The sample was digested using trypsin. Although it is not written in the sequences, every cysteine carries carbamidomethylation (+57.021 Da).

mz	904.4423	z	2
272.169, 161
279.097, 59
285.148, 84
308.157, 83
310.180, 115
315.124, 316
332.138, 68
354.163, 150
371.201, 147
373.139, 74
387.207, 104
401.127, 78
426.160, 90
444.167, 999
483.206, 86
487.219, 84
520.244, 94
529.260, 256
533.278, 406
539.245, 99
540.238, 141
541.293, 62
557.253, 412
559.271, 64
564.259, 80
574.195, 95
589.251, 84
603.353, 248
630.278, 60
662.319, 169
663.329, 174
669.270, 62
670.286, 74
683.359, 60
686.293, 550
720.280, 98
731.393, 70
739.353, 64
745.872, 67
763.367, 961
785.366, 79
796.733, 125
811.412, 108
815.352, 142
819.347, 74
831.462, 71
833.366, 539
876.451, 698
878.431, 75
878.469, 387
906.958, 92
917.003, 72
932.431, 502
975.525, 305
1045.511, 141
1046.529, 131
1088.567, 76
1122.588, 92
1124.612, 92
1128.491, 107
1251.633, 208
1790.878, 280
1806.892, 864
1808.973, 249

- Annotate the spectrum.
  272.17 = y2+; 533.28 = y4+; 662.32 = y5+; 763.37 = y6+; 876.45 = y7+; 975.53 = y8+; 1122.59 = y9+; 1251.63 = y10+; 811.41 = y13++; 315.12 = b3+; 444.17 = b4+; 557.25 = b5+; 686.29 = b6+; 833.37 = b7+; 932.43 = b8+; 1045.51 = b9+; 426.16 = b4-H2O+; 539.25 = b5-H2O+; 669.27 = b6-NH3+; 815.35 = b7-H2O+; 529.26 = a5+

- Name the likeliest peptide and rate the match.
  1. ADQEIEFVITEFNPR, 99%

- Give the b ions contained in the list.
  b3, b4, b5, b6, b7, b8 and b9.

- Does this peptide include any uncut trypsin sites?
  Missed sites: 0.

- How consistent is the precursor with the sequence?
  We calculate m/z 904.4467, so the error is -4.9 ppm.